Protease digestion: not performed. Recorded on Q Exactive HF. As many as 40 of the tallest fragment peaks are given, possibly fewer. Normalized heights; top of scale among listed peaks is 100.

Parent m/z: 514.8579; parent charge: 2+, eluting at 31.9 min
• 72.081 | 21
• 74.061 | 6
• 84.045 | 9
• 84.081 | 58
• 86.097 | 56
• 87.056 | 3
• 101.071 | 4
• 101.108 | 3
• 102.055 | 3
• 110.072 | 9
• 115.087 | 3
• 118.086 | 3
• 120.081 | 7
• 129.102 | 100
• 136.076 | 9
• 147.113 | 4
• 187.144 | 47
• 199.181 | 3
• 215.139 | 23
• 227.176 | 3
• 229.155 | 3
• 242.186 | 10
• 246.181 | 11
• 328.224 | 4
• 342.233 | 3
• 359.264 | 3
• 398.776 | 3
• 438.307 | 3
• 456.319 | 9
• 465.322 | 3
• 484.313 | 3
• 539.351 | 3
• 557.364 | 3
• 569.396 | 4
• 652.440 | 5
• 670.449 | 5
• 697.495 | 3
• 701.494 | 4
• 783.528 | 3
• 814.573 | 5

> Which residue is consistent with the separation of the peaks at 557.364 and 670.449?
Between the peaks lies a gap of 113.085, matching leucine or isoleucine (L/I), for which the residue mass is 113.084.

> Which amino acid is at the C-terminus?
The residue is valine (V).

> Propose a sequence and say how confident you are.
TLLKTIIKV (99%)

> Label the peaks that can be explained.
118.086 [y1], 246.181 [y2], 359.264 [y3], 701.494 [y6], 814.573 [y7], 215.139 [b2], 328.224 [b3], 456.319 [b4], 557.364 [b5], 670.449 [b6], 783.528 [b7], 229.155 [y2-17], 438.307 [b4-18], 539.351 [b5-18], 652.440 [b6-18], 74.061 [a1], 187.144 [a2], 199.181 [internal-LL-28], 227.176 [internal-LL], 242.186 [internal-LK], 72.081 [imm V], 84.081 [imm K-17], 86.097 [imm L/I], 101.108 [imm K]

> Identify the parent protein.
Coiled-coil and C2 domain-containing protein 2A (CC2D2A, Q9P2K1), residues 504 to 512.

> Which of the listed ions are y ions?
y1, y2, y3, y6 and y7.

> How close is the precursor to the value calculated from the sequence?
Error +0.7 ppm vs. calculated m/z 514.8575.